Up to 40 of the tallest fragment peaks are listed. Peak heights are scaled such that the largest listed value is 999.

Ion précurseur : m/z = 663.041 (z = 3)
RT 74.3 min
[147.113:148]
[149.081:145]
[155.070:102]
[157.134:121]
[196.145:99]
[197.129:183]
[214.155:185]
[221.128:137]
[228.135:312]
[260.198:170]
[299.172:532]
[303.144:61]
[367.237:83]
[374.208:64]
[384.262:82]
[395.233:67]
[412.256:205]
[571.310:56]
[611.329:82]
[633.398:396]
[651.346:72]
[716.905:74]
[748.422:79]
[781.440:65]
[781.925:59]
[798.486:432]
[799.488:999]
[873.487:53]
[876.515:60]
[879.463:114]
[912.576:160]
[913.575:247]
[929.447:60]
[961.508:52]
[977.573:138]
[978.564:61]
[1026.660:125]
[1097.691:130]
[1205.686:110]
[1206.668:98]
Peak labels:
147.113: y1 +K
260.198: y2 +L
633.398: y5 +PYI
748.422: y6 +D
876.515: y7 +K
977.573: y8 +T
1205.686: y10 +DI
716.905: y12^2 +NI
781.440: y13^2 +E
873.487: y15^2 +AL
651.346: b6-H2O
879.463: b8-H2O
214.155: a2
374.208: PYI internal
Peptide: QLALENIDITKDPYILK
Assignment confidence: 0.99
Formula: C91H151N21O28
Monoisotopic mass: 1986.1037 Da
Bonds covered: 10 of 16
Precursor neutral mass: 1986.101 Da

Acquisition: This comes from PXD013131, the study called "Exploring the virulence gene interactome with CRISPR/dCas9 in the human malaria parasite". The biological material was derived from Plasmodium falciparum 3D7. Recorded for this sample: strain: 3D7. Enzymatic digestion was performed using trypsin. These are HCD spectra acquired on Q Exactive HF-X.